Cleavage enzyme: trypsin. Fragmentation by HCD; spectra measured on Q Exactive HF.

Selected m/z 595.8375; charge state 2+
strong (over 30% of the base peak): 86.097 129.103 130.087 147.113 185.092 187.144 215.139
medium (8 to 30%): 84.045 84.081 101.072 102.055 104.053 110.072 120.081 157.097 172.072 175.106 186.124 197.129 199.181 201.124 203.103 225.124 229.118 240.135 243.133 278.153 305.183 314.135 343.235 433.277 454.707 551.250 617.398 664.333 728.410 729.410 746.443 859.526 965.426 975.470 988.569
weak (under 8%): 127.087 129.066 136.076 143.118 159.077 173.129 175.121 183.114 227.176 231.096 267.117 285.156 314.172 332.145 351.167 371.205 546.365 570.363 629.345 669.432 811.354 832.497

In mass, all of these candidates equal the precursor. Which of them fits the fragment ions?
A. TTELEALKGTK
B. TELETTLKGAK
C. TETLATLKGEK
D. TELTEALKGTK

Answer: A
Count the b and y ions that match: 10 for A, 3 for B, 5 for C and 7 for D.

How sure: 0.99
Peak labels: 147.113 y1 | 305.183 y3 | 433.277 y4 | 546.365 y5 | 617.398 y6 | 746.443 y7 | 859.526 y8 | 988.569 y9 | 203.103 b2 | 332.145 b3 | 129.103 y1-H2O | 130.087 y1-NH3 | 729.410 y7-NH3 | 185.092 b2-H2O | 314.135 b3-H2O | 175.106 a2 | 314.172 LEA internal | 84.045 immonium E-H2O | 84.081 immonium K-NH3 | 86.097 immonium L/I | 102.055 immonium E